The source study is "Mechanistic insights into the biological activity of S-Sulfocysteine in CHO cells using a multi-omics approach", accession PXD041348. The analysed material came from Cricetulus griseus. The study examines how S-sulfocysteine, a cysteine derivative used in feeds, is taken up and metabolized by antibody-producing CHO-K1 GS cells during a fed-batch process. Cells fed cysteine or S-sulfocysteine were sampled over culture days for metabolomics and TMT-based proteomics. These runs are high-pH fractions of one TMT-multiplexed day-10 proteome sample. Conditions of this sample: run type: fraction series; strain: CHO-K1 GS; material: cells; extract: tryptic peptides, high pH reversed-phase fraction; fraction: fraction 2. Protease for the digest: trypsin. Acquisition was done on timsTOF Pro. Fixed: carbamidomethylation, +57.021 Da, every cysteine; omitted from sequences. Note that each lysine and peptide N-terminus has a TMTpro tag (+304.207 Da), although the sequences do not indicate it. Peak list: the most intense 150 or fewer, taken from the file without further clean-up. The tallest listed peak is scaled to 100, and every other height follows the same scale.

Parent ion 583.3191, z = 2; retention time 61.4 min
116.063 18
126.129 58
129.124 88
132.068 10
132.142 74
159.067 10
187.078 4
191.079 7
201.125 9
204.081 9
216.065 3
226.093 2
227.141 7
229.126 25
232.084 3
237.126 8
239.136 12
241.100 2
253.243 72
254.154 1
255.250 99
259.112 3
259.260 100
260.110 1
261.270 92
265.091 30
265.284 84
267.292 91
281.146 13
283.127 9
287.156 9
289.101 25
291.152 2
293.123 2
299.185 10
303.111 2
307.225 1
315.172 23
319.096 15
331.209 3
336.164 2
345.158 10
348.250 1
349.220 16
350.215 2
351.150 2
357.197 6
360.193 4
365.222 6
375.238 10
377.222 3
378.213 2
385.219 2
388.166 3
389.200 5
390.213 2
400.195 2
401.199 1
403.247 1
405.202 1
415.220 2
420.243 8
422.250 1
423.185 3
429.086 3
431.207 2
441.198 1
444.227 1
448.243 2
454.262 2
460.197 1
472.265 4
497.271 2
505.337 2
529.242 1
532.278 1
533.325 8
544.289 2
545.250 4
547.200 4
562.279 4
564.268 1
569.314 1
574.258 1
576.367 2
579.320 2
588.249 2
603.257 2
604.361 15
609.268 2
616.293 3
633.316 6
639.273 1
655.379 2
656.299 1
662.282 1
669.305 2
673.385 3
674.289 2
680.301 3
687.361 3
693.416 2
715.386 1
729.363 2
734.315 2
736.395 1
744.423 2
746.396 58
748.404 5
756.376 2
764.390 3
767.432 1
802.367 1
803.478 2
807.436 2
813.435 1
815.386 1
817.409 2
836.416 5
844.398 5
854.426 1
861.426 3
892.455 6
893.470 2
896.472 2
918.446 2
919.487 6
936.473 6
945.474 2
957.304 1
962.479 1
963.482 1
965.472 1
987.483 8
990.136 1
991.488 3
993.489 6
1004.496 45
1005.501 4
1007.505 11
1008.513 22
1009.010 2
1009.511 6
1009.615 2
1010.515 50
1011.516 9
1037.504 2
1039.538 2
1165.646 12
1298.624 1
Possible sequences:
1. DLACAGVR [0.75]
Precursor neutral mass: 1164.624 Da
Interpreted peaks: 126.13 reporter | 132.14 reporter | 331.21 y3 | 385.22 y4-17 | 420.24 b1 | 505.34 a2 | 533.33 b2 | 545.25 y5-17 | 562.28 y5 | 576.37 a3 | 604.36 b3 | 616.29 y6-17 | 633.32 y6 | 729.36 y7-17 | 736.40 a4 | 746.40 y7 | 764.39 b4 | 817.41 b5-18 | 892.46 b6